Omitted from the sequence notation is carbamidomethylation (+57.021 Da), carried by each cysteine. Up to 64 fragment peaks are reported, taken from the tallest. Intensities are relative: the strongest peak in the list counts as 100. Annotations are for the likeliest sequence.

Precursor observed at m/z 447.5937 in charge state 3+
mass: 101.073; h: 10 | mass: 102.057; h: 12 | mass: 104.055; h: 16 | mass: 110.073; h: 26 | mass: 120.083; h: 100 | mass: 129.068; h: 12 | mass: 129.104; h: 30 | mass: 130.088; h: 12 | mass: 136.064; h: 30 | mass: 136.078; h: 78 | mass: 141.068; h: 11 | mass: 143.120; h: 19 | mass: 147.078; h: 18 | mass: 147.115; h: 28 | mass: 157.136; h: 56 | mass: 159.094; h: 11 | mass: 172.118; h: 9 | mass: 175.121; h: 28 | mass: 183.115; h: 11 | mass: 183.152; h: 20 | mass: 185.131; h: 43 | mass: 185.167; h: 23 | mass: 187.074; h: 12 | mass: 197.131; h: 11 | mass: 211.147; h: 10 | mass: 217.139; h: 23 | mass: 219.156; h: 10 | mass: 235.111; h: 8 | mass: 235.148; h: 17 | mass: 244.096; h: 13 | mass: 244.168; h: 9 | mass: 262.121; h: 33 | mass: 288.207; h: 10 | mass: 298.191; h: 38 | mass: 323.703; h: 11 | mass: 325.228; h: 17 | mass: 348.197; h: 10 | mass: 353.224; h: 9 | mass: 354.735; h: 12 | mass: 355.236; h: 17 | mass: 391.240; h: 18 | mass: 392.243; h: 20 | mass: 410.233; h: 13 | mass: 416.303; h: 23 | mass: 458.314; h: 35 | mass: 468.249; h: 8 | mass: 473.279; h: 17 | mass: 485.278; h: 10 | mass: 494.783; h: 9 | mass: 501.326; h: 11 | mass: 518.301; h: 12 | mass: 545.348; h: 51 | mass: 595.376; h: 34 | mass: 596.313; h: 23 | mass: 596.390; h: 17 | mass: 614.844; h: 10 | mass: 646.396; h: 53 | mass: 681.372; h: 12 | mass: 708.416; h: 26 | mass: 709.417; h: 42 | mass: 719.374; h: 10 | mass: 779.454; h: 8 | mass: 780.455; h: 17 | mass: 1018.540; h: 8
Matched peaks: 147.115 [y1 +K], 416.303 [y3 +LR], 545.348 [y4 +E], 646.396 [y5 +T], 323.703 [y5²⁺], 494.783 [y8²⁺ +DQV], 353.224 [b4], 468.249 [b5 +D], 596.313 [b6 +Q], 129.104 [y1-H2O], 130.088 [y1-NH3], 143.120 [a2], 325.228 [a4], 101.073 [Imm-Q], 102.057 [Imm-E]
Proposed peptides: {"GLT(-18.01)VDQVTELRK": "75%", "GLTVD(-18.01)QVTELRK": "10%"}
The peaks do not settle the modification site.
From protein: Large ribosomal subunit protein uL10 (rplJ, A0AAW9JVB0)
Measured neutral mass: 1339.759 Da

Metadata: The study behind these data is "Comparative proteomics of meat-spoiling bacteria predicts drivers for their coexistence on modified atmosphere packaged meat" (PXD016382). Recorded for this sample: material: bacterial cells; medium: meat simulation medium; time: exponential growth phase. Digestion: trypsin. Which instrument and fragmentation? Q Exactive HF-X and HCD.